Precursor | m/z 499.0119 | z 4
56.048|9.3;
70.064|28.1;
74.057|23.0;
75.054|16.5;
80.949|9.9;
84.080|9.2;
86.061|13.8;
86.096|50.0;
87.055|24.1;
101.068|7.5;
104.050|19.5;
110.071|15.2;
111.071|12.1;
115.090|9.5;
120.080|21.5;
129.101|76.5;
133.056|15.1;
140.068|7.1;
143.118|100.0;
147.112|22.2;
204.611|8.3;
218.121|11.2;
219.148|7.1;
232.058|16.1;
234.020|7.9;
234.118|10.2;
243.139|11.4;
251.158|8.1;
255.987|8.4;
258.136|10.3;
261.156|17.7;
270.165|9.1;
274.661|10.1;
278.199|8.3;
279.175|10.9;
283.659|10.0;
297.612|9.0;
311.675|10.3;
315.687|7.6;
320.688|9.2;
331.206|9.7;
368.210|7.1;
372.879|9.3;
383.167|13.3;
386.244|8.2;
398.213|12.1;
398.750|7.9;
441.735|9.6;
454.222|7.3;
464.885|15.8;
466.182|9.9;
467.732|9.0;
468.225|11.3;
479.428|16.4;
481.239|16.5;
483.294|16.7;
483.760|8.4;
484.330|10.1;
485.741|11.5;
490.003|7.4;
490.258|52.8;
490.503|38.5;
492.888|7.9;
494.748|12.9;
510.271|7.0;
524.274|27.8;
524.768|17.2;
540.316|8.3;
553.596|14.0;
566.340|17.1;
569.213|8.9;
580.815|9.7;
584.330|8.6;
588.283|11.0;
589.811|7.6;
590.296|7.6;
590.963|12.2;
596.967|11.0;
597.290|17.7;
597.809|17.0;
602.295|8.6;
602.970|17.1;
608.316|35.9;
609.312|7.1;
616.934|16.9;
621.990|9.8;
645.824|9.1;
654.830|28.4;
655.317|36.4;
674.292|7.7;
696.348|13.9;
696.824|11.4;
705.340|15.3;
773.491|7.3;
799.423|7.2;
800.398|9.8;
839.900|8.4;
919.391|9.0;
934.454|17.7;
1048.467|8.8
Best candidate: GIKPSTTNFLHEYMINK - 99%
Modified residues: none | Chemical formula: C90H141N23O26S | Theoretical neutral mass: 1992.0139 Da | Explained intensity: 37% | Bond coverage: 9 of 16 | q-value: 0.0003 | Measured neutral mass: 1992.018 Da
Peak labels:
* 70.06 = imm(P)
* 86.10 = imm(L/I)
* 87.06 = imm(N)
* 104.05 = imm(M)
* 110.07 = imm(H)
* 120.08 = imm(F)
* 143.12 = a2+
* 147.11 = y1+
* 261.16 = y2+
* 467.73 = y7++
* 483.29 = b5+
* 494.75 = prec-NH3++++
* 524.27 = y8++
* 566.34 = b6-H2O+
* 584.33 = b6+
* 589.81 = b11-H2O++
* 597.81 = y9++
* 608.32 = y15+++
* 645.82 = y10-H2O++
* 654.83 = y10++
* 696.35 = y11-H2O++
* 696.82 = y11-NH3++
* 705.34 = y11++
* 799.42 = b8+
* 934.45 = y7+

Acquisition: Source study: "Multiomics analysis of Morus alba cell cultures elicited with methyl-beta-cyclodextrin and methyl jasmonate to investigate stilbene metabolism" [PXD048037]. Sampled organism(s): Morus alba. The sample: material: suspension culture cells; extract: total protein, phenol extraction, tryptic digest; treatment: control (unelicited); time: 72 h. The proteins had been digested by trypsin. MS2 spectra: CID, acquired on 6550 iFunnel Q-TOF LC/MS.